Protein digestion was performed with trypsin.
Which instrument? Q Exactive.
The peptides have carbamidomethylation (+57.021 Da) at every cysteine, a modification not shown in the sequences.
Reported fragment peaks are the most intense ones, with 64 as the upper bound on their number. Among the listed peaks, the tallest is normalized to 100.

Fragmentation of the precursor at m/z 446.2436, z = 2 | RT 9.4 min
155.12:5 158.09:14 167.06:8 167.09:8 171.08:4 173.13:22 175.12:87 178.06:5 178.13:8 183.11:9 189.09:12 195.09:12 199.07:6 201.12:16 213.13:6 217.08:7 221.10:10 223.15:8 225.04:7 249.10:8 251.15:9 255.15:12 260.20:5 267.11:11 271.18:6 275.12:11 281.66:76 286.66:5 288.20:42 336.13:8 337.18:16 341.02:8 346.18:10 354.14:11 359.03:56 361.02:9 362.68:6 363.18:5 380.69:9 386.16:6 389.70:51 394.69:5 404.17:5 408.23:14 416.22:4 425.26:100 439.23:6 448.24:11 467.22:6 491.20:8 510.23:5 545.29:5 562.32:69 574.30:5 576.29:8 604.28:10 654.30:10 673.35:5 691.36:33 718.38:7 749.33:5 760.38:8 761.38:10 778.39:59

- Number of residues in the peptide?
  7 residues.

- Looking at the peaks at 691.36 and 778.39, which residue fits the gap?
  That is a gap of 87.03, so it matches serine (S) (residue mass 87.03).

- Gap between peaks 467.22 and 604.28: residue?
  Gap: 137.06 | Match: histidine (H) | Residue mass: 137.06

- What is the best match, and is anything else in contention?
  LSEHHIR
Assignment confidence: 0.99

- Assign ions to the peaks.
  425.26 → y3+
175.12 → y1+
281.66 → y4++
562.32 → y4+
778.39 → y6+
389.70 → y6++
288.20 → y2+
691.36 → y5+
173.13 → a2+
201.12 → b2+
337.18 → y5-H2O++
408.23 → y3-NH3+
158.09 → y1-NH3+
189.09 → int(SE-CO)
275.12 → int(HH)
354.14 → int(SEH)
267.11 → int(EH)
604.28 → b5+
346.18 → y5++
251.15 → int(HI)
380.69 → y6-H2O++
183.11 → b2-H2O+
576.29 → a5+
249.10 → int(EH-H2O)
760.38 → y6-H2O+
491.20 → int(SEHH)
336.13 → int(SEH-H2O)
223.15 → int(HI-CO)
217.08 → int(SE)
439.23 → a4+
467.22 → b4+
271.18 → y2-NH3+
199.07 → int(SE-H2O)
386.16 → int(EHH-H2O)
673.35 → y5-H2O+
404.17 → int(EHH)
545.29 → y4-NH3+

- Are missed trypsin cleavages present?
  Zero.